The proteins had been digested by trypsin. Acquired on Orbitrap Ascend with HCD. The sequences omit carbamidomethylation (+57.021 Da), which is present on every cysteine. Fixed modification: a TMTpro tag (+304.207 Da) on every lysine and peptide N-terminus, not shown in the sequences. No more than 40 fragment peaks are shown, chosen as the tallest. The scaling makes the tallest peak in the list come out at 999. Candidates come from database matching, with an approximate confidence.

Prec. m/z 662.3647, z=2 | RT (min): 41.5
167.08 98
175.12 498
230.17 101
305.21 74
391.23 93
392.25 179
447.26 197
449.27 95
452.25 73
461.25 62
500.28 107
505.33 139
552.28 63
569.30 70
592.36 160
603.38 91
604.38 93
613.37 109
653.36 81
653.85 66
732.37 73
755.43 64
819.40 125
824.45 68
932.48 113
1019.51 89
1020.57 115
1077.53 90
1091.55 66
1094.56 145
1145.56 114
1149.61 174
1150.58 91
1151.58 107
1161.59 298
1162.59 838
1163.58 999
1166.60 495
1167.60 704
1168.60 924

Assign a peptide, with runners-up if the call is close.
SLSYS[Dehydrated]PVER
Assignment confidence: 90%

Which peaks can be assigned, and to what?
mz,ion
175.12,y1
305.21,intact tag
392.25,b1
500.28,y4
505.33,b2
552.28,y5-NH3
569.30,y5
592.36,b3
653.36,precursor-H2O²⁺
653.85,precursor-NH3²⁺
732.37,y6
755.43,b4
819.40,y7
824.45,b5
932.48,y8
1020.57,b7
1149.61,b8

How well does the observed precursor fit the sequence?
The calculated value is m/z 662.3650, and the resulting error is -0.5 ppm.